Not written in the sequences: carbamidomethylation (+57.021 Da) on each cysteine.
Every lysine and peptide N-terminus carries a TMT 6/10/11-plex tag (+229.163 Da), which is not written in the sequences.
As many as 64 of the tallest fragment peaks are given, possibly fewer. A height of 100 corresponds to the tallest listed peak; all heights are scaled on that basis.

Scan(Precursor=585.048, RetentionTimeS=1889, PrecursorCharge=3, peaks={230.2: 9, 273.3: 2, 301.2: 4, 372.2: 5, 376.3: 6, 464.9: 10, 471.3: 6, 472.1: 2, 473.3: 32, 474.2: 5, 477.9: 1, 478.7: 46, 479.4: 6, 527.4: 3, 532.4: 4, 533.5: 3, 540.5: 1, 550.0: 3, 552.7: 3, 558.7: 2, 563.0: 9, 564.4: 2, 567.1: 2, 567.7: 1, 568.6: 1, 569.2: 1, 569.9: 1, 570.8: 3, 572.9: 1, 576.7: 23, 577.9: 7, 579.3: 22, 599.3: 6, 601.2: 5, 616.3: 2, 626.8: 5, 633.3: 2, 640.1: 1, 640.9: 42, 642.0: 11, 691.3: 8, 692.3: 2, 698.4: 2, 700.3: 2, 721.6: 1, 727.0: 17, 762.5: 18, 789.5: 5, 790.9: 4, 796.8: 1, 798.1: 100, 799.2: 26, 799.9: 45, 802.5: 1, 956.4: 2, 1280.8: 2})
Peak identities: 376.3: y1 +K, 473.3: y2 +P, 601.2: y3 +Q, 691.3: y8 2+, 727.0: y9 2+ +A, 372.2: b2 +AA, 471.3: b3 +V, 599.3: b4 +Q, 956.4: b5 +K, 478.7: b5 2+, 527.4: b6 2+ +P, 576.7: b7 2+ +V, 1280.8: b8 +Q, 640.9: b8 2+, 579.3: p-H2O 3+, 472.1: b3 iso1, 474.2: y2 iso1
Best candidate: AAVQKPVQPK
Estimated confidence: 0.99
Molecular formula: C72[13C]12H144N17[15N]3O19 | Monoisotopic mass: 1752.1230 Da | Explained intensity: 43% | Bond coverage: 9 of 9 | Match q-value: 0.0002 | Source protein: Small ribosomal subunit protein uS15m (Mrps15, Q9DC71) | Position in protein: 53-62 | Organism: Mus musculus | Neutral mass: 1752.122 Da | Specificity: one end was not made by the enzyme

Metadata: The sample is from Mus musculus. Cleavage enzyme: trypsin. Fragmentation = CID. Expect fragment mass errors of up to 0.5 m/z.